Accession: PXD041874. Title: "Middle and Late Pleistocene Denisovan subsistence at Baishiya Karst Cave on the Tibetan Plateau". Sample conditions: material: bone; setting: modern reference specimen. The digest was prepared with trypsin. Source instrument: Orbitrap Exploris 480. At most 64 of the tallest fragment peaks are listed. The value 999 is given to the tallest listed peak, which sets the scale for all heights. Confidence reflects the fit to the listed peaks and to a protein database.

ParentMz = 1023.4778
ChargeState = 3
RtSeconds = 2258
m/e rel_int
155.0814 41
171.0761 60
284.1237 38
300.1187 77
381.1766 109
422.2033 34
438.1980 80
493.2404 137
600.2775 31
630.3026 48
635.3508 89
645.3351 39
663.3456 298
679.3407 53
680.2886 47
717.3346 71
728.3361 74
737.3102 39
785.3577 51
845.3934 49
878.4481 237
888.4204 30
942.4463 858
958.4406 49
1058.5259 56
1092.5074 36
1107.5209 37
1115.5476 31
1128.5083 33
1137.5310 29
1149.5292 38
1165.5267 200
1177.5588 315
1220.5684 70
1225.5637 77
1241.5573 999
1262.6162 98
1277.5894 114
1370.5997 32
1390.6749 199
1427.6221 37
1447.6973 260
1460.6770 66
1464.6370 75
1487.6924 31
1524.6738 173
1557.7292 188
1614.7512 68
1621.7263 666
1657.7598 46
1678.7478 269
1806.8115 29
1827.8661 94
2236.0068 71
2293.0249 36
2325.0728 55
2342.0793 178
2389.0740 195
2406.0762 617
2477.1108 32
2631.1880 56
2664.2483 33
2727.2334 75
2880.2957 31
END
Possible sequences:
#1 GLP[Oxidation]GPPGAP[Oxidation]GPQGFQGPPGEP[Oxidation]GEPGASGPM[Oxidation]GPR, 40%
#2 GLPGPP[Oxidation]GAP[Oxidation]GPQGFQGPPGEP[Oxidation]GEPGASGPM[Oxidation]GPR, 15%
#3 GLP[Oxidation]GPPGAP[Oxidation]GPQGFQGPPGEP[Oxidation]GEPGASGP[Oxidation]MGPR, 10%
#4 GLP[Oxidation]GPPGAP[Oxidation]GPQGFQGPPGEP[Oxidation]GEPGASGPMGP[Oxidation]R, 5%
The site of the modification is ambiguous.
Precursor neutral mass: 3067.412 Da
Labelled peaks (first sequence): 630.3026 -> y6; 717.3346 -> y7; 845.3934 -> y9; 942.4463 -> y10; 1128.5083 -> y12; 1241.5573 -> y13; 1370.5997 -> y14; 1427.6221 -> y15; 1524.6738 -> y16; 1621.7263 -> y17; 1678.7478 -> y18; 1806.8115 -> y19; 2236.0068 -> y23; 2293.0249 -> y24; 2406.0762 -> y25; 2477.1108 -> y26; 2631.1880 -> y28; 663.3456 -> b8; 1058.5259 -> b12; 1115.5476 -> b13; 1262.6162 -> b14; 1390.6749 -> b15; 1447.6973 -> b16; 1827.8661 -> b20; 878.4481 -> y10-64; 1177.5588 -> y13-64; 1460.6770 -> y16-64; 1557.7292 -> y17-64; 1614.7512 -> y18-64; 2342.0793 -> y25-64; 2664.2483 -> y29-64; 2880.2957 -> y31-18; 645.3351 -> b8-18; 635.3508 -> a8; 155.0814 -> internal GP; 171.0761 -> internal P[Oxidation]G; 284.1237 -> internal PGE; 300.1187 -> internal GEP[Oxidation]; 381.1766 -> internal PPGE; 422.2033 -> internal P[Oxidation]GPPG; 493.2404 -> internal P[Oxidation]GPPGA; 600.2775 -> internal P[Oxidation]GPQGF